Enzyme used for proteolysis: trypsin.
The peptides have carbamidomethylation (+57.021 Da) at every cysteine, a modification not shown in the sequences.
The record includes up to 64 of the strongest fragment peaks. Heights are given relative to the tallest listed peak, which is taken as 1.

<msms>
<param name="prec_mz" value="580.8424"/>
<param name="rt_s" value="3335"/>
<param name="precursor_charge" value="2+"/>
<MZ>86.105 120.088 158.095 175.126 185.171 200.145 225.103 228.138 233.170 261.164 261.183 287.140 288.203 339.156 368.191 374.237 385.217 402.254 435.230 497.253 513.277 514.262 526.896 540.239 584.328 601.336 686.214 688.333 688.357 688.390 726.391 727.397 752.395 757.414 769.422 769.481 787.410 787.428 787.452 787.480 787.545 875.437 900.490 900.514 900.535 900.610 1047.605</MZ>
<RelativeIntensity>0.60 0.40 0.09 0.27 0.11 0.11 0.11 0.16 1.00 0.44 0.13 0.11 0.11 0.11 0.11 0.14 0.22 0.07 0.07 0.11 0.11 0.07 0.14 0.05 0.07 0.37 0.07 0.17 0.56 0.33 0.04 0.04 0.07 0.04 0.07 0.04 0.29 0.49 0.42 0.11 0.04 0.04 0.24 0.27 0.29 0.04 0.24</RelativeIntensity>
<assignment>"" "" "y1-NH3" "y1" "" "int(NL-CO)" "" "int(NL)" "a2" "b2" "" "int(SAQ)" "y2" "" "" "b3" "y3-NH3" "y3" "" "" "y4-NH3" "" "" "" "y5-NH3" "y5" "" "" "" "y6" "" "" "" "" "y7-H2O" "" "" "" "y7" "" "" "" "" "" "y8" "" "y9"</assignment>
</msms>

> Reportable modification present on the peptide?
No reportable modification.

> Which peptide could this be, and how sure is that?
* IFIVSAQNLR, probability 0.99

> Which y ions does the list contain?
y1, y2, y3, y5, y6, y7, y8 and y9.